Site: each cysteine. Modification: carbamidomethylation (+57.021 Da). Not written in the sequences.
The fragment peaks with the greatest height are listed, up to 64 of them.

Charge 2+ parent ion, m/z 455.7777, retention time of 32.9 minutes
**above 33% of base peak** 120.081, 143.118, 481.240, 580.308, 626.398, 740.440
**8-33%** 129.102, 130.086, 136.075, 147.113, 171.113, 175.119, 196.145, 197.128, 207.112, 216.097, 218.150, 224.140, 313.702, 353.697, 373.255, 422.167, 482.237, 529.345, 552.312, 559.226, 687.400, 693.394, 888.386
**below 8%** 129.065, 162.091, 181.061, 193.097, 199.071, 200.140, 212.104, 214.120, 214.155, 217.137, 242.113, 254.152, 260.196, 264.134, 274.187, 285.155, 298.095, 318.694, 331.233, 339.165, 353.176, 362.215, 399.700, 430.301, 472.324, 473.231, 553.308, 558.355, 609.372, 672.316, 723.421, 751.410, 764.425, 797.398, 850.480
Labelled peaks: y1 = 175.119 | y2 = 274.187 | y3 = 373.255 | y4 = 472.324 | y5 = 529.345 | y6 = 626.398 | y6^2 = 313.702 | y7 = 740.440 | b2 = 171.113 | b3 = 285.155 | y6-NH3 = 609.372 | y7-NH3 = 723.421 | y7-NH3^2 = 362.215 | a2 = 143.118
Potential peptides:
- AVNPGVVVR (99%)
Modifications: none | Theoretical neutral mass: 909.5396 Da | Mass error: +1.4 ppm | Explained intensity: 36% | Backbone bonds with an ion: 7 of 8 | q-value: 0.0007 | Source protein: Bactericidal permeability-increasing protein (BPI, P17213) | Residues: 31-39 | Taxon: Homo sapiens | Peptide ends: one end was not made by the enzyme | Order taken from the database: A1-V2

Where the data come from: Taxon: Homo sapiens. The study compares the secreted proteome of human bone marrow mesenchymal stromal cells with that of leukocyte- and platelet-rich fibrin, an established growth-factor therapy, in the context of wound healing and regeneration. Conditioned media from three donors per group were analysed by label-free quantitative proteomics, with an additional pooled sample per group. Recorded for this sample: material: L-PRF conditioned medium; extract: conditioned medium, 3 kDa ultrafiltration. Digestion of the proteins employed trypsin. Recorded with HCD fragmentation (instrument: LTQ Orbitrap Elite).